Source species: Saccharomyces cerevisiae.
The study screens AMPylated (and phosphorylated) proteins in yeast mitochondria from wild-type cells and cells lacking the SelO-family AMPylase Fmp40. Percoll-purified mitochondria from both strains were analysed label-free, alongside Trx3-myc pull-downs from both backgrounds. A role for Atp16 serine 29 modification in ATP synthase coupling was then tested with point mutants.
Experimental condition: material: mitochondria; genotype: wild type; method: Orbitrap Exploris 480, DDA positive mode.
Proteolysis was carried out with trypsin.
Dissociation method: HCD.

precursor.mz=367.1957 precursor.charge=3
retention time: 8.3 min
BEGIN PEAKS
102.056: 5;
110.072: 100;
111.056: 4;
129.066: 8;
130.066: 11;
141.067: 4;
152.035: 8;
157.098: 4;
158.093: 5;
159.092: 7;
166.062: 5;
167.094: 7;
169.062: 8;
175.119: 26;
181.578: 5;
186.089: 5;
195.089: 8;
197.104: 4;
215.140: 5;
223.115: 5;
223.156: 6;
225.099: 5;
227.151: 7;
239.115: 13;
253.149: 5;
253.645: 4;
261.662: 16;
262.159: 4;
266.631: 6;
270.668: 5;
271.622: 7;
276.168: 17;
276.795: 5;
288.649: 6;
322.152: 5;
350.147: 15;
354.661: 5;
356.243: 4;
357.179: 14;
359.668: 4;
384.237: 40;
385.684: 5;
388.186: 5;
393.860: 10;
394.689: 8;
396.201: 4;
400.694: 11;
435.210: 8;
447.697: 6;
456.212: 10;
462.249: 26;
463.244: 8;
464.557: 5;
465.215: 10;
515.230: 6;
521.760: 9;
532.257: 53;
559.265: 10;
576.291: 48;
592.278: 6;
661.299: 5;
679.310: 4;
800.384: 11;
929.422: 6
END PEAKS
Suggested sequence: LRNPSPMER (confidence 99%)
Elemental formula: C45H78N16O14S | Monoisotopic mass: 1098.5604 Da | Precursor mass error: +4.4 ppm | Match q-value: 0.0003 | From protein: Meiotic sister-chromatid recombination protein 6, mitochondrial (MSC6, Q08818) | Species: Saccharomyces cerevisiae | Order taken from the database: L1-N3, P4-S5, P6-E8
Interpreted peaks: 102.056 imm(E) | 158.093 y(1)-NH3 | 175.119 y(1) | 266.631 y(4)(2+) | 356.243 a(3) | 384.237 b(3) | 515.230 y(4)-NH3 | 532.257 y(4)
Looks chimeric with: GQTHIESHNWTR (4+, m/z 367.18): 186.089 b(2) | 276.168 y(2) | 462.249 y(3) | 576.291 y(4) | 800.384 y(6) | 929.422 y(7)